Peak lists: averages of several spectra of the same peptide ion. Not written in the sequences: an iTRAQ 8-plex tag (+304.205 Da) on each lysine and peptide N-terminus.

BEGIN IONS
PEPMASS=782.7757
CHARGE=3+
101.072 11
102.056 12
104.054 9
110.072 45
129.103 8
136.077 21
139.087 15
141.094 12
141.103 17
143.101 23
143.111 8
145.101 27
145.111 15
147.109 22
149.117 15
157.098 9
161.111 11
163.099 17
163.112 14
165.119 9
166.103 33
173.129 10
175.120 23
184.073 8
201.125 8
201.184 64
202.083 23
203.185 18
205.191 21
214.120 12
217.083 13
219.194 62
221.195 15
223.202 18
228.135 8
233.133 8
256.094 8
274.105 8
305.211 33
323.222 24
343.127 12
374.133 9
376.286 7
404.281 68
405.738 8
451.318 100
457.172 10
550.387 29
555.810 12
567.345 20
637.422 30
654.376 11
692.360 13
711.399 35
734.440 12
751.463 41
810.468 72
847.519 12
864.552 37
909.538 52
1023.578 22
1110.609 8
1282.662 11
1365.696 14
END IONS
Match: VYSGVVNSGDTVLNSVK
Est. probability: 0.99
Modifications: only the fixed ones
Molecular formula: C89[13C]14H172N26[15N]2O33
Theoretical neutral mass: 2345.3052 Da
Share of listed intensity explained: 55%
Source protein: Elongation factor G (fusA, P0A6M8)
Location: 338-354
Fragment annotation:
- 451.318: y1
- 550.387: y2
- 637.422: y3
- 751.463: y4
- 864.552: y5
- 404.281: b1
- 567.345: b2
- 654.376: b3
- 711.399: b4
- 810.468: b5
- 909.538: b6
- 1023.578: b7
- 1110.609: b8
- 1282.662: b10
- 734.440: y4-NH3
- 847.519: y5-NH3
- 1365.696: b11-H2O
- 376.286: a1
- 129.103: GV-CO internal
- 157.098: GV internal
- 173.129: TV-CO internal
- 184.073: NS-H2O internal
- 201.125: TV internal
- 202.083: NS internal
- 214.120: VN internal
- 217.083: DT internal
- 228.135: LN internal
- 256.094: GDT-H2O internal
- 274.105: GDT internal
- 374.133: NSGD internal
- 136.077: immonium Y
- 305.211: tag ion

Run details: Sample: Escherichia coli. The spectra were recorded with HCD fragmentation.